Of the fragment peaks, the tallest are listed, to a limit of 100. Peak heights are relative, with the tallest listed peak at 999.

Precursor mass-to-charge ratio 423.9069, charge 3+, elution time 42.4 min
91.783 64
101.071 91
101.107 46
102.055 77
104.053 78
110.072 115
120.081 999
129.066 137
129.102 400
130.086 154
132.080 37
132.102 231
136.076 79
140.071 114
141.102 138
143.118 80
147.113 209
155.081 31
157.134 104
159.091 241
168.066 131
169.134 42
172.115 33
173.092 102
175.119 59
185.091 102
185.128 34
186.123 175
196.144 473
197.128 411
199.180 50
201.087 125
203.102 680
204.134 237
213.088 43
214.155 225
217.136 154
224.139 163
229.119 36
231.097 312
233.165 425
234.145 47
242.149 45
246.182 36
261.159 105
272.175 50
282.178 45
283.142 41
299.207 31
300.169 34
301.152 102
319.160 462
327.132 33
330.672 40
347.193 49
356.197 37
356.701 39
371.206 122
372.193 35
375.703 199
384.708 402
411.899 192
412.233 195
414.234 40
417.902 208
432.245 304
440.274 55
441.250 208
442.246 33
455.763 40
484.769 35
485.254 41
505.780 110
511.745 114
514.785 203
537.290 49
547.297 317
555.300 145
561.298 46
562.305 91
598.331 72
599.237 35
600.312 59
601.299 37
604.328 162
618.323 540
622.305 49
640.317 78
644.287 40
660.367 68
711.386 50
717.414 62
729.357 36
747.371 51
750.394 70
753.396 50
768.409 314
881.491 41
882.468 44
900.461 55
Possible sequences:
- QIFLGGVDRHK (99%)
Modifications: none
Formula: C57H92N18O15
Mass error: -0.1 ppm
Backbone bonds with an ion: 7 of 10
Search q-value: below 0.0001
Taxon: Mus musculus
Precursor neutral mass: 1268.699 Da
Order not fixed by the main ion series: Q1-I2, G6-V7, R9-H10
Annotated peaks: 101.071 (a1) | 101.107 (imm(K)) | 110.072 (imm(H)) | 120.081 (imm(F)) | 129.102 (y1-H2O) | 130.086 (y1-NH3) | 147.113 (y1) | 214.155 (a2) | 224.139 (b2-H2O) | 242.149 (b2) | 347.193 (y6-H2O++) | 356.197 (y6++) | 371.206 (b3-H2O) | 372.193 (b3-NH3) | 375.703 (y7-H2O++) | 384.708 (y7++) | 417.902 (prec-H2O+++) | 432.245 (y8-H2O++) | 440.274 (y3) | 441.250 (y8++) | 484.769 (b9-H2O++) | 485.254 (b9-NH3++) | 505.780 (y9-H2O++) | 514.785 (y9++) | 537.290 (y4-H2O) | 555.300 (y4) | 562.305 (b10++) | 598.331 (b6-H2O) | 711.386 (y6) | 750.394 (y7-H2O) | 768.409 (y7) | 881.491 (y8)

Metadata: Sampled organism(s): Mus musculus. The proteins were cleaved with trypsin. Setup: Q Exactive, HCD.